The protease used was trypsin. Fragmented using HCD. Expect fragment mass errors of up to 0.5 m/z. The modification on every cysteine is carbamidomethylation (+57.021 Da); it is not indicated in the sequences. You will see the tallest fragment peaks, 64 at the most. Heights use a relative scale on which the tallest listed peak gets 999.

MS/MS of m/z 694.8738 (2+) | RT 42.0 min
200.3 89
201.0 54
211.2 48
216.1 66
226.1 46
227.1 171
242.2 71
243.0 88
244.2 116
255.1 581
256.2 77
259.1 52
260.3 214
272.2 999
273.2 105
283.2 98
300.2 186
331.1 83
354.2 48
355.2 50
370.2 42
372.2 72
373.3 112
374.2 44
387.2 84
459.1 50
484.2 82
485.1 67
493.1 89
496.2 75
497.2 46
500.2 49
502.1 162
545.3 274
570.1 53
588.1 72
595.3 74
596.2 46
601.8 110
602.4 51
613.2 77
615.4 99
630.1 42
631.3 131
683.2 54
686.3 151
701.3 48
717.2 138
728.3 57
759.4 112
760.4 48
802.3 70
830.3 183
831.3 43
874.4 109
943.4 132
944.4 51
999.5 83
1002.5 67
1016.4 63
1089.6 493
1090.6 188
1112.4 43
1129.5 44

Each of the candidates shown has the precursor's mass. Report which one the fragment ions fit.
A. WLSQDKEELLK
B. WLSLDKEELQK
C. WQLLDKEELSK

A. Matched fragment ions of the b and y series: 15 for A, 10 for B and 1 for C.

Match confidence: 0.99
Identified fragments: y2 260.3; y3 373.3; y4 502.1; y5 631.3; y6 759.4; y7 874.4; y8 1002.5; y9 1089.6; y9 2+ 545.3; y10 2+ 601.8; b2 300.2; b3 387.2; b5 630.1; b8 1016.4; b9 1129.5; y2-H2O 242.2; y2-NH3 243.0; y3-H2O 355.2; y4-H2O 484.2; b8-NH3 999.5; b9-NH3 1112.4; a2 272.2; y6 isotope 760.4; y9 isotope 1090.6